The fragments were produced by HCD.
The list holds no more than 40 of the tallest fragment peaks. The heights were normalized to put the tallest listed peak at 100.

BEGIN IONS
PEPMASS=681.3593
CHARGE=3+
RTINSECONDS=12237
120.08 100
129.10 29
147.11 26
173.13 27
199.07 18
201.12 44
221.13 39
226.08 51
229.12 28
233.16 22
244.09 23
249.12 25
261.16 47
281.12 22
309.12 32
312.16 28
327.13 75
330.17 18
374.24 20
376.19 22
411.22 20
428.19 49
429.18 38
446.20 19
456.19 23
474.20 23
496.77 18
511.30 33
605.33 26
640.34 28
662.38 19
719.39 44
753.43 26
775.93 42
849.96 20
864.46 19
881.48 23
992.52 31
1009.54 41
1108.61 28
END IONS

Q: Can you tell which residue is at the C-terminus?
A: K, lysine.

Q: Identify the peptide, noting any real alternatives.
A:
#1 ENTFLDLTVQQIEHLNK, almost certain, 99%

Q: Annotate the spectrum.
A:
m/z 120.08: F immonium
m/z 129.10: y1-18
m/z 147.11: y1
m/z 173.13: int TV-28
m/z 201.12: int TV
m/z 221.13: int TF-28
m/z 226.08: b2-18
m/z 229.12: int LD
m/z 244.09: b2
m/z 249.12: int TF
m/z 261.16: y2
m/z 312.16: int DLT-18
m/z 327.13: b3-18
m/z 330.17: int DLT
m/z 374.24: y3
m/z 376.19: int FLD
m/z 474.20: b4-18
m/z 496.77: y8-17(2+)
m/z 511.30: y4
m/z 605.33: y10(2+)
m/z 640.34: y5
m/z 719.39: y12(2+)
m/z 753.43: y6
m/z 775.93: y13(2+)
m/z 864.46: y7-17
m/z 881.48: y7
m/z 992.52: y8-17
m/z 1009.54: y8
m/z 1108.61: y9

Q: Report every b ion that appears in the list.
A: b2.

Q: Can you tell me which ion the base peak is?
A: For m/z 120.08, the assignment is F immonium: the immonium ion of phenylalanine.